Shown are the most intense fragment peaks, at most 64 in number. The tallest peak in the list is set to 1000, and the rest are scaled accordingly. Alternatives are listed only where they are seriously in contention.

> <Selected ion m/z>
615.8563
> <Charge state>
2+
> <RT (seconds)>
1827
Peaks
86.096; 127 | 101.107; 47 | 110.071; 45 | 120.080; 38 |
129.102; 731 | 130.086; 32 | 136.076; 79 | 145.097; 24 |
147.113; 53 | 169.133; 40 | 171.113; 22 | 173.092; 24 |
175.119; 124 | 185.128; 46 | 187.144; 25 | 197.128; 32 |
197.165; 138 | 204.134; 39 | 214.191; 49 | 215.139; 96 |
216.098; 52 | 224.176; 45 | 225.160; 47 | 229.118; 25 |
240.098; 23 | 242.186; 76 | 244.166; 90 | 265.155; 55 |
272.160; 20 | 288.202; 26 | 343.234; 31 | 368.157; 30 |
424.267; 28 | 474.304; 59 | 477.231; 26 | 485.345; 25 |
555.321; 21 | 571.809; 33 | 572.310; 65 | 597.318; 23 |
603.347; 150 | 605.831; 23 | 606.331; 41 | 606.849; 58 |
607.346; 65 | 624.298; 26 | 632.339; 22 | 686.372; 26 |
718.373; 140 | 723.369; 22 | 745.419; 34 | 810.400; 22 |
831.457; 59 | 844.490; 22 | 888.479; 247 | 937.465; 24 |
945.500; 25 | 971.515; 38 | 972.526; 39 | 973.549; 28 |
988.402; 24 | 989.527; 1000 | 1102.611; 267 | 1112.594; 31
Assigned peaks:
y1	175.119
y2	288.202
y4	474.304
y5	603.347
y6	718.373
y7	831.457
y8	888.479
y9	989.527
y10	1102.611
b2	242.186
b3	343.234
y9-H2O	971.515
b2-H2O	224.176
b2-NH3	225.160
a1	101.107
a2	214.191
prec-H2O²⁺	606.849
prec-NH3²⁺	607.346
IT-CO internal	187.144
IT-H2O internal	197.128
IT internal	215.139
LD internal	229.118
ITG internal	272.160
L/I immonium	86.096
y9-H2O isotope	972.526
Peptide candidates:
1) KITGLDESVIR (confident)
PTMs: none
Molecular formula: C53H95N15O18
Theoretical neutral mass: 1229.6980 Da
Intensity explained: 57%
Bonds covered: 9 of 10
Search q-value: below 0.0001
Observed mass: 1229.698 Da
Order taken from the database: S8-V9
Likely interfering peptide: IGM[+15.9949]TSVFSADGK (2+), giving y1 147.113, b2 171.113, y2 204.134, y5 477.231, y6 624.298, y7 723.369, y8 810.400

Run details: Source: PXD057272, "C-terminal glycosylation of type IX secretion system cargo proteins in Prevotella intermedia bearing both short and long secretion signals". Source organism: Prevotella intermedia ATCC 25611 = DSM 20706. Anaerobic culture 24 h; membrane, vesicle and culture fluid fractions; partial TFMS deglycosylation; SDS-PAGE into 12 gel segments, in-gel trypsin digestion; nanoLC-MS/MS on Orbitrap Fusion Lumos with FAIMS (-25/-45 V), HCD and targeted CID. Sample details: strain: ATCC 25611; medium: brain-heart infusion and tryptic soy broth with hemin, vitamin K and cysteine; time: 24 h growth. Digest: trypsin. Recorded on Orbitrap Fusion Lumos.